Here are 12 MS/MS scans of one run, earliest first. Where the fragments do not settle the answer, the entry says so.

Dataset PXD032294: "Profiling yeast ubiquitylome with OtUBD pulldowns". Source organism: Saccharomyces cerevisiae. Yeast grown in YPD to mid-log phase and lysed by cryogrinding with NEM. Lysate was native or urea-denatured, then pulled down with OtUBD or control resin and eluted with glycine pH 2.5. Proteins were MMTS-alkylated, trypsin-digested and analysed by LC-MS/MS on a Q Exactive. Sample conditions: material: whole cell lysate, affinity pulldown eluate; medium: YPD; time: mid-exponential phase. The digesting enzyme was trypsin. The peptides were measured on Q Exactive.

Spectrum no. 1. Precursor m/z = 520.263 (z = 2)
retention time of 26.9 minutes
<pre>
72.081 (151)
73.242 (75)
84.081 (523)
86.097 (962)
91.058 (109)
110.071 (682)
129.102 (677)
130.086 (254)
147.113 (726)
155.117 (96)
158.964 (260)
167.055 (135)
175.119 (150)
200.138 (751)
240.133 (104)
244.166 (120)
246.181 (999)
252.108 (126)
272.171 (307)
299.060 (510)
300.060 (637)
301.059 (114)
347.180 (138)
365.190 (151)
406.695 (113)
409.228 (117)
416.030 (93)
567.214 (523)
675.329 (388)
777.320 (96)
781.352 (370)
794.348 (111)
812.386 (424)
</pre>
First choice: NIHNAEDVK
Confidence in the match: fairly high
Order not fixed by the main ion series: N1-I2, N4-D7
Fragment assignments: 72.081 [imm. V] | 84.081 [imm. K-NH3] | 86.097 [imm. L/I] | 110.071 [imm. H] | 129.102 [y1-H2O] | 130.086 [y1-NH3] | 147.113 [y1] | 200.138 [a2] | 246.181 [y2] | 252.108 [int. HN] | 347.180 [b3-H2O] | 365.190 [b3] | 406.695 [y7++] | 675.329 [y6] | 777.320 [b7-NH3] | 794.348 [b7] | 812.386 [y7]

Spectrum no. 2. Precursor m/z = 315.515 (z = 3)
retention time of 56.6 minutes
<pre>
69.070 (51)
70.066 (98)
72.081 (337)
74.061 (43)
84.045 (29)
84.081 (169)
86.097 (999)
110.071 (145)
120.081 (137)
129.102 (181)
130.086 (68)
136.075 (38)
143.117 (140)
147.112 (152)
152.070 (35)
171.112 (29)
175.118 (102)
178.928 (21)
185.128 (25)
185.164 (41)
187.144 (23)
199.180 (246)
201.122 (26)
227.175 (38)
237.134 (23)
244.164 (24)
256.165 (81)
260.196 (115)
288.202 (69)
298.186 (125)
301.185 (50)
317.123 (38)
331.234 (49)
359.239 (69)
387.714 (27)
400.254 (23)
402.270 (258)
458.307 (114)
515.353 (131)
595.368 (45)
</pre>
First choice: VIDEDLIK
Confidence in the match: fairly high
Order not fixed by the main ion series: V1-D5
Fragment assignments: 72.081 [imm. V] | 74.061 [y1++] | 84.045 [imm. E-H2O] | 84.081 [imm. K-NH3] | 86.097 [imm. L/I] | 129.102 [y1-H2O] | 130.086 [y1-NH3] | 147.112 [y1] | 185.164 [a2] | 187.144 [y3++] | 199.180 [int. LI-CO] | 227.175 [int. LI] | 260.196 [y2]

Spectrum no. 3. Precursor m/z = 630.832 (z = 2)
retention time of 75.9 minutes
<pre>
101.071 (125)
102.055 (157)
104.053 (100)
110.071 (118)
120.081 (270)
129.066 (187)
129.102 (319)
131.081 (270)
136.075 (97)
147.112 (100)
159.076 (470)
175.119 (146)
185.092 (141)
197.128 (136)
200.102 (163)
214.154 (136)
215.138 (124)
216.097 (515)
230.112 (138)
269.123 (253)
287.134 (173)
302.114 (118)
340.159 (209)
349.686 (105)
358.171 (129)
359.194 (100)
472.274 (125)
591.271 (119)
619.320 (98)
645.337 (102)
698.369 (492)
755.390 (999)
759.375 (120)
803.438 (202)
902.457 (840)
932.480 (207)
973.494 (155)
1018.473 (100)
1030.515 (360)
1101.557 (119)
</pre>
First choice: TNIEALTHAYK
Confidence in the match: high
Order not fixed by the main ion series: T1-N2, A5-L6, T7-Y10
Fragment assignments: 102.055 [imm. E] | 110.071 [imm. H] | 129.102 [y1-H2O] | 136.075 [imm. Y] | 147.112 [y1] | 216.097 [b2] | 619.320 [y5] | 803.438 [y7] | 932.480 [y8]

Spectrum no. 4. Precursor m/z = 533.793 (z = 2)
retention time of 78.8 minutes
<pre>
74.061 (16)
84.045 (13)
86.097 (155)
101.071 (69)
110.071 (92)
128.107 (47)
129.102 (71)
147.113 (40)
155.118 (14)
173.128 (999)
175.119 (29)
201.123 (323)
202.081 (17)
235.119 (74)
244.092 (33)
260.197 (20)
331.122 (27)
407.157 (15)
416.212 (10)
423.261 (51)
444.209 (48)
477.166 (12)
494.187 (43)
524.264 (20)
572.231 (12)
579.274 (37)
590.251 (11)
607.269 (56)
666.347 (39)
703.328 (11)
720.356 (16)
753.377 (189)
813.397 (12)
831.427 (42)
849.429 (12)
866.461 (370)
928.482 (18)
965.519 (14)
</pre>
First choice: TVLSNEYLK
Confidence in the match: high
Order not fixed by the main ion series: T1-V2, N5-E6
Fragment assignments: 74.061 [a1] | 84.045 [imm. E-H2O] | 86.097 [imm. L/I] | 129.102 [y1-H2O] | 147.113 [y1] | 173.128 [a2] | 201.123 [b2] | 202.081 [int. SN] | 244.092 [int. NE] | 260.197 [y2] | 331.122 [int. SNE] | 407.157 [int. NEY] | 423.261 [y3] | 444.209 [int. LSNE] | 494.187 [int. SNEY] | 666.347 [y5] | 753.377 [y6] | 849.429 [y7-NH3] | 866.461 [y7]

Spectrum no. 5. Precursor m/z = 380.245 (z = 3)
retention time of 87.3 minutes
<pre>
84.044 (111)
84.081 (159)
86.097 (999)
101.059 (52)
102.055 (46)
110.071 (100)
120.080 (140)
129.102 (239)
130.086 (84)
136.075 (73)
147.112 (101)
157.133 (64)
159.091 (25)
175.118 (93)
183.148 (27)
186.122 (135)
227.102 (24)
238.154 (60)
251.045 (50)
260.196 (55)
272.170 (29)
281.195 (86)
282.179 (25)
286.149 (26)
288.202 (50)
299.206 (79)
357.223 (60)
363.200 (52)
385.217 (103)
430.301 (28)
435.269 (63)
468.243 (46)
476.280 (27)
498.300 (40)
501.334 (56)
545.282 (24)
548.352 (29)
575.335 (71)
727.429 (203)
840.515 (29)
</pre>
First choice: IGKLPEAGILK
Confidence in the match: high
Order not fixed by the main ion series: I1-K3, P5-E6, G8-I9
Fragment assignments: 84.044 [imm. E-H2O] | 84.081 [imm. K-NH3] | 86.097 [imm. L/I] | 102.055 [imm. E] | 129.102 [y1-H2O] | 130.086 [y1-NH3] | 147.112 [y1] | 186.122 [int. GK] | 227.102 [int. PE] | 260.196 [y2] | 281.195 [b3-H2O] | 282.179 [b3-NH3] | 299.206 [b3] | 430.301 [y4] | 468.243 [int. PEAGI] | 501.334 [y5] | 727.429 [y7] | 840.515 [y8]

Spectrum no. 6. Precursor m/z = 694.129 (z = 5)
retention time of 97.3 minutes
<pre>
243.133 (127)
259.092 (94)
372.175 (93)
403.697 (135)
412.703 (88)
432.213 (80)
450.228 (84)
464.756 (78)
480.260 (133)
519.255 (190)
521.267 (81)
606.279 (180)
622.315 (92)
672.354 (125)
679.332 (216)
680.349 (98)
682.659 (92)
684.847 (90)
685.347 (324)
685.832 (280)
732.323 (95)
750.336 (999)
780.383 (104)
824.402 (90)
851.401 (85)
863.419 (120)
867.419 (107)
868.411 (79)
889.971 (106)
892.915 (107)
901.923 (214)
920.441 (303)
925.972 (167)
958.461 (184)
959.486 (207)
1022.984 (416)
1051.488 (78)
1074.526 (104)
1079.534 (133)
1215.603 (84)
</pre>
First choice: TTDKKPVADRTEDDETIELEEMGIGSSSQER
Confidence in the match: fairly high
Order not fixed by the main ion series: T1-E15, G25-S26, Q29-R31
Fragment assignments: 243.133 [int. IE] | 259.092 [int. EE] | 372.175 [int. ELE] | 432.213 [y3] | 519.255 [y4] | 606.279 [y5] | 732.323 [y7-H2O] | 750.336 [y7] | 851.401 [b15++] | 863.419 [y8] | 892.915 [b16-H2O++] | 901.923 [b16++] | 920.441 [y9] | 958.461 [b17++] | 1022.984 [b18++] | 1051.488 [y10] | 1079.534 [b19++]

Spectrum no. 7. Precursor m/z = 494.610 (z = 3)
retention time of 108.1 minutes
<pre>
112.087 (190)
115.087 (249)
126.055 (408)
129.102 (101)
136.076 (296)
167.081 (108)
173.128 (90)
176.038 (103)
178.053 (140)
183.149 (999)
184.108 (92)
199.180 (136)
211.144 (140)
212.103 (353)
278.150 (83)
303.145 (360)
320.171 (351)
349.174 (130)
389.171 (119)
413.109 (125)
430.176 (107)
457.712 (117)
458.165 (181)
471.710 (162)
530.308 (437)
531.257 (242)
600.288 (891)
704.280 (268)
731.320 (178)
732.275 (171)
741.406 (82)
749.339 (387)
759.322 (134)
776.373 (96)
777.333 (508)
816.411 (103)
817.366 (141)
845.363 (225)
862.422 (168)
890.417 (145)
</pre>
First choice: LLQYIHYQIYK
Confidence in the match: low
Fragment assignments: 129.102 [y1-H2O] | 136.076 [imm. Y] | 199.180 [a2] | 741.406 [prec++]

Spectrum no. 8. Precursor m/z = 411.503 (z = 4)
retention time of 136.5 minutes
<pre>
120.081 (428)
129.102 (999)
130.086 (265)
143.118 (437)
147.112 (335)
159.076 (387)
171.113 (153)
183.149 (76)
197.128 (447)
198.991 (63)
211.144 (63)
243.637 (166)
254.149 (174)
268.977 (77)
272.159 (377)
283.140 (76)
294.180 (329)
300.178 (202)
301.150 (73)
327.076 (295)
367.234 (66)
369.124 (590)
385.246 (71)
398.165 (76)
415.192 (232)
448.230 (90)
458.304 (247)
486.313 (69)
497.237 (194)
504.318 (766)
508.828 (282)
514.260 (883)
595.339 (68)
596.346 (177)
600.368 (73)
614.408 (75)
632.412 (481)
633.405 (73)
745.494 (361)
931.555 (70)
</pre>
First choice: GDKNVITGLIKPLFK
Confidence in the match: high
Order not fixed by the main ion series: G1-K3, G8-L9, P12-L13
Fragment assignments: 120.081 [imm. F] | 129.102 [y1-H2O] | 130.086 [y1-NH3] | 143.118 [int. GL-CO] | 147.112 [y1] | 159.076 [int. TG] | 171.113 [int. GL] | 183.149 [int. PL-CO] | 211.144 [int. PL] | 254.149 [int. ITG-H2O] | 272.159 [int. ITG] | 283.140 [b3-H2O] | 294.180 [y2] | 301.150 [b3] | 385.246 [int. ITGL] | 398.165 [b4-NH3] | 415.192 [b4] | 458.304 [y8++] | 497.237 [b5-NH3] | 504.318 [y4] | 508.828 [y9++] | 514.260 [b5] | 632.412 [y5] | 745.494 [y6]

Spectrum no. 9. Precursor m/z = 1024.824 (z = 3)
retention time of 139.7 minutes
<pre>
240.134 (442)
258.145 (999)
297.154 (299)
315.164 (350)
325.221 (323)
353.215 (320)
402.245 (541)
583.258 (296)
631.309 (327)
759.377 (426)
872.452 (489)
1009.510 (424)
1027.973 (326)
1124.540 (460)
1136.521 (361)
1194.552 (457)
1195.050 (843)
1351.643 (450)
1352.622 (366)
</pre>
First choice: GLSINSLSETQQSAMNSSLDHLQNDLNR
Confidence in the match: fairly high
Order not fixed by the main ion series: G1-S3, N5-L7, S8-L19, N24-D25, L26-R28
Fragment assignments: 240.134 [b3-H2O] | 258.145 [b3] | 297.154 [int. SIN-H2O] | 315.164 [int. SIN] | 353.215 [b4-H2O] | 402.245 [y3] | 631.309 [y5] | 759.377 [y6] | 872.452 [y7] | 1009.510 [y8] | 1124.540 [y9] | 1194.552 [y21++] | 1195.050 [y21++ iso1] | 1351.643 [y24++]

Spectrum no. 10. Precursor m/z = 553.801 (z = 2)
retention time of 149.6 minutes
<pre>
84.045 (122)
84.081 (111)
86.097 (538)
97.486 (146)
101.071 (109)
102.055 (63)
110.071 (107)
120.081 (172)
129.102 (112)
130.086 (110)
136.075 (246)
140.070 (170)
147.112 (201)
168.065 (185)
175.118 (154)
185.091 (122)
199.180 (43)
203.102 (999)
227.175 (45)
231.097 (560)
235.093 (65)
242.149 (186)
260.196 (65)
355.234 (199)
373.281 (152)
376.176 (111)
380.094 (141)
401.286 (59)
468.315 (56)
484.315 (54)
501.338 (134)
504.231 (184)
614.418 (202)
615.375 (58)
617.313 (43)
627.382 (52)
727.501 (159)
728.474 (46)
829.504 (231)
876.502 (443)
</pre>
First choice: TEC(+45.99)IIQLLK
Confidence in the match: high
Order not fixed by the main ion series: T1-E2
Fragment assignments: 84.045 [imm. E-H2O] | 84.081 [imm. K-NH3] | 86.097 [imm. L/I] | 101.071 [imm. Q] | 102.055 [imm. E] | 129.102 [y1-H2O] | 130.086 [y1-NH3] | 147.112 [y1] | 199.180 [int. II-CO] | 203.102 [a2] | 227.175 [int. II] | 231.097 [b2] | 242.149 [int. IQ] | 260.196 [y2] | 355.234 [int. IIQ] | 373.281 [y3] | 380.094 [b3] | 468.315 [int. IIQL] | 484.315 [y4-NH3] | 501.338 [y4] | 504.231 [int. C(+45.99)IIQ] | 614.418 [y5] | 727.501 [y6] | 876.502 [y7]

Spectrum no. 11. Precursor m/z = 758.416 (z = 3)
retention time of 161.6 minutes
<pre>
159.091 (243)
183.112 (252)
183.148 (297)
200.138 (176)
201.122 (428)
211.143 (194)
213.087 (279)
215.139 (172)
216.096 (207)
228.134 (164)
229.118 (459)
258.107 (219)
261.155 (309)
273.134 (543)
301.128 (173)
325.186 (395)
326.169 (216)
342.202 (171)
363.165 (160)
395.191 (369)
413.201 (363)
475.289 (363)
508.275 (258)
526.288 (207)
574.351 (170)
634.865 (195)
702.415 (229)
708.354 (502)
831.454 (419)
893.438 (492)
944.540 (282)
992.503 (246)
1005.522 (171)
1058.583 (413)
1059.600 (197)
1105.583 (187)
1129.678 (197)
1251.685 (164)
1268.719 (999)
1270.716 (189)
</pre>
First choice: ETLSIFTNVPLNLEQVTLNK
Confidence in the match: fairly high
Order not fixed by the main ion series: E1-V9, P10-L11, T17-L18, N19-K20
Fragment assignments: 183.112 [int. LS-H2O] | 183.148 [int. PL-CO] | 200.138 [int. LN-CO] | 201.122 [int. LS] | 211.143 [int. PL] | 213.087 [b2-H2O] | 215.139 [int. TL] | 216.096 [int. TN] | 228.134 [int. LN] | 258.107 [int. EQ] | 261.155 [y2] | 325.186 [int. PLN] | 326.169 [b3-H2O] | 363.165 [int. FTN] | 413.201 [b4-H2O] | 475.289 [y4] | 526.288 [b5-H2O] | 574.351 [y5] | 634.865 [y11++] | 702.415 [y6] | 831.454 [y7] | 944.540 [y8] | 1005.522 [b9] | 1058.583 [y9] | 1251.685 [y11-NH3] | 1268.719 [y11]

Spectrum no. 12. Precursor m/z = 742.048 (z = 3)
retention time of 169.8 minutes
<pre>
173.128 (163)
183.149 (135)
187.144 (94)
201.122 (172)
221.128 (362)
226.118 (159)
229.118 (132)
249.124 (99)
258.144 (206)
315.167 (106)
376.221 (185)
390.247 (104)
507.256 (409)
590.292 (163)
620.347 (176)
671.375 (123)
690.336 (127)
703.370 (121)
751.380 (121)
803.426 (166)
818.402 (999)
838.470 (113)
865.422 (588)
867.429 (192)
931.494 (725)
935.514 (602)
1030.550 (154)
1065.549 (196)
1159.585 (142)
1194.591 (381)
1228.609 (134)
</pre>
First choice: KNEAFLDIVESINMLMTQK
Confidence in the match: high
Order not fixed by the main ion series: K1-F5, S11-I12, T17-K19
Fragment assignments: 173.128 [int. SI-CO] | 201.122 [int. SI] | 226.118 [b2-NH3] | 229.118 [int. LD] | 258.144 [y2-NH3] | 315.167 [int. SIN] | 376.221 [y3] | 507.256 [y4] | 590.292 [b5] | 620.347 [y5] | 703.370 [b6] | 751.380 [y6] | 818.402 [b7] | 865.422 [y7] | 931.494 [b8] | 1030.550 [b9] | 1065.549 [y9] | 1159.585 [b10] | 1194.591 [y10] | 1228.609 [b11-H2O]